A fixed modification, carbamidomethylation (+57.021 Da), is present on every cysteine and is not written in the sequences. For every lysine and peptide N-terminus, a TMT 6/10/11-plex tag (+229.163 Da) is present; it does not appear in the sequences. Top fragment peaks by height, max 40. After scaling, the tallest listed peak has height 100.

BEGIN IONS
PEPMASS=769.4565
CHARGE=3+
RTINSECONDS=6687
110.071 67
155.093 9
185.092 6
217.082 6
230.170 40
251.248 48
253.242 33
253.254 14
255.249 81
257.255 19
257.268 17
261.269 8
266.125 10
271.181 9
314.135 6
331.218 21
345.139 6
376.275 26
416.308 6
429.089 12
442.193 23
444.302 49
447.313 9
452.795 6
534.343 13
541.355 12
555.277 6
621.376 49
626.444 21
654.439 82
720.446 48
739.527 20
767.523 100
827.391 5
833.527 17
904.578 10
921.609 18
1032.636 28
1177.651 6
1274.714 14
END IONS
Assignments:
376.275,y_1+
447.313,y_2+
534.343,y_3+
621.376,y_4+
720.446,y_5+
833.527,y_6+
1177.651,y_9+
1274.714,y_10+
331.218,b_1+
444.302,b_2+
541.355,b_3+
654.439,b_4+
767.523,b_5+
904.578,b_6+
452.795,b_6++
1032.636,b_7+
416.308,a_2+
626.444,a_4+
739.527,a_5+
185.092,internal PS
217.082,internal SE
266.125,internal HQ
314.135,internal PSE
345.139,internal SEQ
442.193,internal QPSE
555.277,internal PSEQI
110.071,Imm-H
230.170,intact tag
Assignment: TLPILHQPSEQIVSSAK (99%)
Mods: only the fixed ones
Calculated monoisotopic mass: 2305.3411 Da
Precursor mass error: +2.8 ppm
Explained intensity: 72%
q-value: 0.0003

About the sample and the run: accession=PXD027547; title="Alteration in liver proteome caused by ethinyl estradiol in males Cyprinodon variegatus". The biological source of the sample is Cyprinodon variegatus. Sample conditions: run type: fraction series; material: liver; sex: male; TMT mix: 5 ethinyl estradiol 100 ng/L pools and 5 solvent control (DMSO) pools; time: 7 days exposure. The proteins underwent trypsin digestion. Source instrument: LTQ Orbitrap Elite.